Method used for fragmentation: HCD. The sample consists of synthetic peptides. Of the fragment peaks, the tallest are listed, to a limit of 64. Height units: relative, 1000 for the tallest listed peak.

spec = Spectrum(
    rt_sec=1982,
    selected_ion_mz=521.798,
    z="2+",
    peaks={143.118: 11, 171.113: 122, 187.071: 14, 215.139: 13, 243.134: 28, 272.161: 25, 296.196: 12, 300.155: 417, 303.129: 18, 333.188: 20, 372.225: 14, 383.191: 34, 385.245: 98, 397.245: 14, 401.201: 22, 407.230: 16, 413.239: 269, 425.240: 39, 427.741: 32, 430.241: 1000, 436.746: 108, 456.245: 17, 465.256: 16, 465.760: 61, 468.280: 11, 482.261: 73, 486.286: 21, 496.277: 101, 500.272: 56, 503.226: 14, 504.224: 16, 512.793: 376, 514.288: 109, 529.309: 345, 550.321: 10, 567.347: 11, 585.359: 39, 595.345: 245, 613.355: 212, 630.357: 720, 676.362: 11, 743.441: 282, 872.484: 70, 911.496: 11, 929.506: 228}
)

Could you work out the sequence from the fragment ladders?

Precursor record: m/z 521.798 | charge 2+ | neutral mass 1041.581 Da.

For the y series, read from the C-terminus and start from water plus a proton (19.018):
y? 333.188: +314.170 = perhaps K + W (order unknown)
y? 430.241: +97.053 = P
y? 529.309: +99.068 = V
y? 630.357: +101.048 = T
y? 743.441: +113.084 = L/I
y? 872.484: +129.043 = E
y? 929.506: +57.022 = G
Final y -> MH+: 113.08 = L/I

In the b series, reading runs from the N-terminus and begins at a proton (1.007):
b2 171.113: +170.106 = perhaps A + V, or G + L/I (order unknown)
b3 300.155: +129.042 = E
b4 413.239: +113.084 = L/I
b5 514.288: +101.049 = T
b6 613.355: +99.067 = V

Partial sequence: LGELTVP[314.170]. Mass does not tell L from I, so L stands for either.

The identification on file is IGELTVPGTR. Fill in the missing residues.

314.170: GTR, 314.170 by calculation
Peptide mass: 1041.582 Da (calculated).

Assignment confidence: 0.99
Interpreted peaks:
y4	430.24
y6	630.36
b3	300.16
precursor-H2O²⁺	512.79
y5	529.31
y7	743.44
b4	413.24
b6-H2O	595.35
y9	929.51
b6	613.36
b2	171.11
b5	514.29
y8²⁺	436.75
b5-H2O	496.28
a4	385.25
y8	872.48
a6	585.36
y8-H2O²⁺	427.74
EL internal	243.13
a3	272.16
GELT internal	401.20
y3	333.19
y9²⁺	465.26
GE internal	187.07
y7²⁺	372.23
LT internal	215.14
y9-H2O	911.50
a2	143.12